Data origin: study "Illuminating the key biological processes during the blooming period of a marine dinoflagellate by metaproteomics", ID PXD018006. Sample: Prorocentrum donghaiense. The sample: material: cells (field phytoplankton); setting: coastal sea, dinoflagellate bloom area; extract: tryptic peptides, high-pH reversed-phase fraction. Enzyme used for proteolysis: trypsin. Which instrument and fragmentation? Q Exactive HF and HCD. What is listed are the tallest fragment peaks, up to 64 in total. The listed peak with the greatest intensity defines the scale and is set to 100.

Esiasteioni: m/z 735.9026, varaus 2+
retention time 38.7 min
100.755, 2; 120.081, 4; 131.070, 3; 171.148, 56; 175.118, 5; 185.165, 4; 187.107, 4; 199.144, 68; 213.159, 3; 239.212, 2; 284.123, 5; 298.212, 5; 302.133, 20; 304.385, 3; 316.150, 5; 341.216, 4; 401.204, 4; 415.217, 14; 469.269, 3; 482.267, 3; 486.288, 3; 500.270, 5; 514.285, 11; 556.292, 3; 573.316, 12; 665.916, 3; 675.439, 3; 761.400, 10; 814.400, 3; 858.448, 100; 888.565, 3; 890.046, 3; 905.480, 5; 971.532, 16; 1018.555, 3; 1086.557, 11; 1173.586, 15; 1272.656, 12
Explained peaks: 171.148 a2 | 175.118 y1 | 187.107 int. VS | 199.144 b2 | 284.123 int. VSD-H2O | 298.212 b3 | 302.133 int. VSD | 316.150 int. SDL | 401.204 int. VVSD | 415.217 int. VSDL | 500.270 b5 | 556.292 y5-NH3 | 573.316 y5 | 761.400 y7 | 858.448 y8 | 971.532 y9 | 1086.557 y10 | 1173.586 y11 | 1272.656 y12
Candidates, best first:
1) VVVSDLPSTPLGMR | 0.99
Formula: C64H111N17O20S | Calculated monoisotopic mass: 1469.7912 Da | Error: -0.4 ppm | Share of listed intensity explained: 85% | Backbone bonds with an ion: 8 of 13 | Protein match: Phosphoglycerate dehydrogenase (PCOR1329_LOCUS62763, A0ABN9VZZ8) | Residues: 194-207 | Observed mass: 1469.791 Da